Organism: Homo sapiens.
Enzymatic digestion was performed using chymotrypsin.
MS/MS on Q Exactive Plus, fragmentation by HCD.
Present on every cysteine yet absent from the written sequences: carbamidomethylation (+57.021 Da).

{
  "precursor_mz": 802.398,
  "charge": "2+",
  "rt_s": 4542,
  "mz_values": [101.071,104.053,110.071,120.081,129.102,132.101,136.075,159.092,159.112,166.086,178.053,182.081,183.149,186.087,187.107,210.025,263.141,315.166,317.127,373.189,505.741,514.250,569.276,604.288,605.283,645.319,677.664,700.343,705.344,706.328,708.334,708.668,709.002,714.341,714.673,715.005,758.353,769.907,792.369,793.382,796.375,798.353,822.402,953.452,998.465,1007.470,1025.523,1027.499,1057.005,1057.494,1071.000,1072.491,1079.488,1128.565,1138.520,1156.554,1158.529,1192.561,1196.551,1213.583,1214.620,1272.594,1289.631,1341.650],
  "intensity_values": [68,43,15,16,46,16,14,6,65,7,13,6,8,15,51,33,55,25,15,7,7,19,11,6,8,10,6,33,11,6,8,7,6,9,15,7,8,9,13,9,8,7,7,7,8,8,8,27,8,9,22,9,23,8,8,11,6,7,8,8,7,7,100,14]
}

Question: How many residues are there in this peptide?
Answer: Residues: 14.

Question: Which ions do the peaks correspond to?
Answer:
| m/z | ion |
|---|---|
| 101.071 | Q immonium |
| 104.053 | M immonium |
| 132.101 | y1 |
| 159.112 | a2 |
| 186.087 | internal GQ |
| 187.107 | b2 |
| 263.141 | y2 |
| 315.166 | b3 |
| 317.127 | internal QMG |
| 373.189 | y3-H2O |
| 645.319 | y11²⁺ |
| 700.343 | y12-H2O²⁺ |
| 793.382 | p-H2O²⁺ |
| 1025.523 | b9 |
| 1079.488 | y9 |
| 1156.554 | b10 |
| 1192.561 | y10 |
| 1196.551 | b11-NH3 |
| 1213.583 | b11 |
| 1272.594 | y11-NH3 |
| 1289.631 | y11 |
| 1341.650 | b12 |

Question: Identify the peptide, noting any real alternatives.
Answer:
- SVQPISREQMGQML (0.99)

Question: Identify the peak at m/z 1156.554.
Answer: m/z 1156.554 corresponds to b10, i.e. the first 10 residues (SVQPISREQM), charge 1+.

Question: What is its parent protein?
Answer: Transcriptional regulator QRICH1 (QRICH1, Q2TAL8), residues 741 to 754.

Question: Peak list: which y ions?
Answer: y1, y2, y9, y10 and y11.